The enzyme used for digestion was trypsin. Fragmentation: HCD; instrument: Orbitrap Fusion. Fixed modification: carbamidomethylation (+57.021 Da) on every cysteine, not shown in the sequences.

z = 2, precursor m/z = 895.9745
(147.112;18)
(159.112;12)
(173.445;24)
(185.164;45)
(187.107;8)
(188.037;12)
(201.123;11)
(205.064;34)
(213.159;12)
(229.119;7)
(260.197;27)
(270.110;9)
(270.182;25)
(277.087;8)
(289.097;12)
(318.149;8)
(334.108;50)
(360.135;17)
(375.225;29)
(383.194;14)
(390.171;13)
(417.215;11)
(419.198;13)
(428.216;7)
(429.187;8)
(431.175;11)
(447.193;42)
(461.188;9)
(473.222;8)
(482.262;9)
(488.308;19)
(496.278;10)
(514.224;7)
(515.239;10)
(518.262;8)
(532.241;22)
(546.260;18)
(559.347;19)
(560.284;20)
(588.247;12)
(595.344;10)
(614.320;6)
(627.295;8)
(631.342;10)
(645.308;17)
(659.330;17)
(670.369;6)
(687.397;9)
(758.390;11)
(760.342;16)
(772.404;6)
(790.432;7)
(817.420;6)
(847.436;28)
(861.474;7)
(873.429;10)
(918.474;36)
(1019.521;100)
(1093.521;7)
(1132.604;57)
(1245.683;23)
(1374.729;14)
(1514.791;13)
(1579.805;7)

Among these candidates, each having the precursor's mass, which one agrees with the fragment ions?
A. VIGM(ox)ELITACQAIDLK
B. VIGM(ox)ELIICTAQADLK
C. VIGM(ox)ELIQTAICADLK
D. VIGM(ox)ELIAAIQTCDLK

Candidate A: VIGM(ox)ELITACQAIDLK.

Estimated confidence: firm, 99%
Assignments:
- 147.112: y1
- 260.197: y2
- 375.225: y3
- 488.308: y4
- 559.347: y5
- 687.397: y6
- 847.436: y7
- 918.474: y8
- 1019.521: y9
- 1132.604: y10
- 1245.683: y11
- 1374.729: y12
- 213.159: b2
- 270.182: b3
- 417.215: b4
- 546.260: b5
- 1514.791: y14-CH4SO
- 482.262: b5-CH4SO
- 595.344: b6-CH4SO
- 185.164: a2
- 518.262: a5
- 201.123: int. ID-CO
- 205.064: int. GM(ox)
- 229.119: int. ID
- 277.087: int. M(ox)E
- 289.097: int. CQ
- 318.149: int. IGM(ox)
- 334.108: int. GM(ox)E
- 360.135: int. ACQ
- 390.171: int. M(ox)EL
- 428.216: int. QAID
- 447.193: int. IGM(ox)E